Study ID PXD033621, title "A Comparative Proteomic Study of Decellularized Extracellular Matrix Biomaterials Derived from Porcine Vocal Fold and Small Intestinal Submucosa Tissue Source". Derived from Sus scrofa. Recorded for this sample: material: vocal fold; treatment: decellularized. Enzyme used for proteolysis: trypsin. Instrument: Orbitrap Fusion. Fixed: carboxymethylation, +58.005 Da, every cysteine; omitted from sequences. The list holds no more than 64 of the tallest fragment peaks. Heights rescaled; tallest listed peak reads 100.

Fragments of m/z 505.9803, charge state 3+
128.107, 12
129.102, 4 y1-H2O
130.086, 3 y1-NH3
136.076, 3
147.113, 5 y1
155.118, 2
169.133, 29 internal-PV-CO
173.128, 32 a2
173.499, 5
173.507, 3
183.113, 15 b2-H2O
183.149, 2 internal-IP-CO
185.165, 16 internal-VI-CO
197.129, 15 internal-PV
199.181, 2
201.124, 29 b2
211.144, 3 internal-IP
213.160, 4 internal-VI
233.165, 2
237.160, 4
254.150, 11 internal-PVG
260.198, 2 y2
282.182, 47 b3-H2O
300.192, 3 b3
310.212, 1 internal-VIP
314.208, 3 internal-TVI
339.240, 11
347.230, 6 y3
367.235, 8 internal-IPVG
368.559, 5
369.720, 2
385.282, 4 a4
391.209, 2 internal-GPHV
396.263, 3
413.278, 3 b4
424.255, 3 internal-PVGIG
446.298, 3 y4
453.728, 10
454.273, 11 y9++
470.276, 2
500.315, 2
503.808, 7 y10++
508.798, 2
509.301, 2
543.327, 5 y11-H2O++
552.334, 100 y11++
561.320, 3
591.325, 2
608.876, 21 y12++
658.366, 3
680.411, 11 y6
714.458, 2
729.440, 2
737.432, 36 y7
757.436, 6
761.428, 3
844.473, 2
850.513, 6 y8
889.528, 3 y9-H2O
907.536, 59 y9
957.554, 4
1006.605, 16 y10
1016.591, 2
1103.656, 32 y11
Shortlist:
* VTVIPVGIGPHVSLK: 99%
Monoisotopic mass: 1514.9184 Da | Explained intensity: 85% | Backbone bonds with an ion: 12 of 14 | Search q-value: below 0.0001 | Observed mass: 1514.919 Da | Order not fixed by the main ion series: V1-T2, P10-H11